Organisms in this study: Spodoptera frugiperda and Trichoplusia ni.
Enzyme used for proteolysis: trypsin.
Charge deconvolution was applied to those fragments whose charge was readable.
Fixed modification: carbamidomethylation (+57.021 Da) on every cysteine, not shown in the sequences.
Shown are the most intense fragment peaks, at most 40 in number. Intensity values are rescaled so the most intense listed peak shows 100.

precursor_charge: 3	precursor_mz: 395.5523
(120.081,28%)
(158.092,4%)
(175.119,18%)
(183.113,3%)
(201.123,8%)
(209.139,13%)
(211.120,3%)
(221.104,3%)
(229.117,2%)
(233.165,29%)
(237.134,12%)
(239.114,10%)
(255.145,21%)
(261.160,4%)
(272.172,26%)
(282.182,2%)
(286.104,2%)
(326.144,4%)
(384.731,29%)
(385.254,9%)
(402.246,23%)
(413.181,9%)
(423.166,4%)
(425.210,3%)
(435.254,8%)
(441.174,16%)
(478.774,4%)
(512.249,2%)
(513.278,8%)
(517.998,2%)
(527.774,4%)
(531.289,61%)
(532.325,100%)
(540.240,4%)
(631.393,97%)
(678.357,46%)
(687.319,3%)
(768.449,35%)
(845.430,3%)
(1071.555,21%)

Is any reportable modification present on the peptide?
No, there is none to report.

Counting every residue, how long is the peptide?
The peptide is 10 residues long.

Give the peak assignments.
175.12: y1, 272.17: y2, 385.25: y3, 532.33: y4, 631.39: y5, 768.45: y6, 384.73: y6^2+, 435.25: y7^2+, 478.77: y8^2+, 1071.56: y9, 229.12: b2, 158.09: y1-17, 255.15: y2-17, 527.77: y9-17^2+, 201.12: a2, 209.14: internal HV-28, 211.12: internal TH-28, 221.10: internal TH-18, 233.17: internal FI-28, 237.13: internal HV, 239.11: internal TH, 261.16: internal FI, 326.14: internal STH, 441.17: internal DSTH, 120.08: immonium F

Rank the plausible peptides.
IDSTHVFIPR - 99%

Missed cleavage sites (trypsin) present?
Zero.

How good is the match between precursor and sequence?
The expected m/z is 395.5523, making the error +0.1 ppm.

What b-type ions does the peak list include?
b2.

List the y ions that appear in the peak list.
y1, y2, y3, y4, y5, y6, y7, y8 and y9.